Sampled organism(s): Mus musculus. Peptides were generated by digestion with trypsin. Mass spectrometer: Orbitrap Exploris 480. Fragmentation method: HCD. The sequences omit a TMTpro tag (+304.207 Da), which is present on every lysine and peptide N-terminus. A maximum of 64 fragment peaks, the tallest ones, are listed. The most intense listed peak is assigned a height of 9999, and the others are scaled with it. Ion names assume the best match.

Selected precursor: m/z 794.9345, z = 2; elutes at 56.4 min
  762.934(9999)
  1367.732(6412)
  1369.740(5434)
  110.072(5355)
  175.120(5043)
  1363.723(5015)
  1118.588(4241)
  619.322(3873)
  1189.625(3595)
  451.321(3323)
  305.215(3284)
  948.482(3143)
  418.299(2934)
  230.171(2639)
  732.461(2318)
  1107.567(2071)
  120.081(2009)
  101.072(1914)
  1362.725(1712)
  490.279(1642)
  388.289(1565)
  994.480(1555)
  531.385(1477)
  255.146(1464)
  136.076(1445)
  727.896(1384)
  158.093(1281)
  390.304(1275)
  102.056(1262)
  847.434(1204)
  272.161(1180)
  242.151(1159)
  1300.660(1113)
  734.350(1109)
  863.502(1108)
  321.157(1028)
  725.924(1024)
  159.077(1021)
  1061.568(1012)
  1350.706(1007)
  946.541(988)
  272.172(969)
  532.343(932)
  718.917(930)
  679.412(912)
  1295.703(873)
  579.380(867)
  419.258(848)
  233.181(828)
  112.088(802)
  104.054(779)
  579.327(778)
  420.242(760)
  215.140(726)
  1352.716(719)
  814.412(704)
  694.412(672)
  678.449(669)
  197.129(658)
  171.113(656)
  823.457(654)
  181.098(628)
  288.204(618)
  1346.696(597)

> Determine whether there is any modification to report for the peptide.
Affirmative: oxidation on M6.

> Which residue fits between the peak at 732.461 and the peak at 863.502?
It works out to 131.041, which fits methionine (M) (residue mass 131.040).

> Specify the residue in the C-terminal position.
Arginine, i.e. R.

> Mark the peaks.
y1 175.120; y4 579.327; b1 418.299; b2 531.385; b4 732.461; b5 863.502; y1-NH3 158.093; y2-NH3 321.157; y8-CH4SO 994.480; y9-CH4SO 1107.567; b6-CH4SO 946.541; a1 390.304; precursor-CH4SO 2+ 762.934; immonium Q 101.072; immonium M 104.054; immonium R-NH3 112.088; immonium Y 136.076; tag ion 305.215

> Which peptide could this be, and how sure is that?
LLSNMM[+15.9949]LQYR
Probability correct: 0.95

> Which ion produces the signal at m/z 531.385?
m/z 531.385 is b2: the first 2 residues (LL), charge 1+.

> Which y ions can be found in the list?
y1 and y4.

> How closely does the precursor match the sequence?
The error is +6.7 ppm, given a calculated m/z of 794.9292.

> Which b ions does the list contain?
b1, b2, b4 and b5.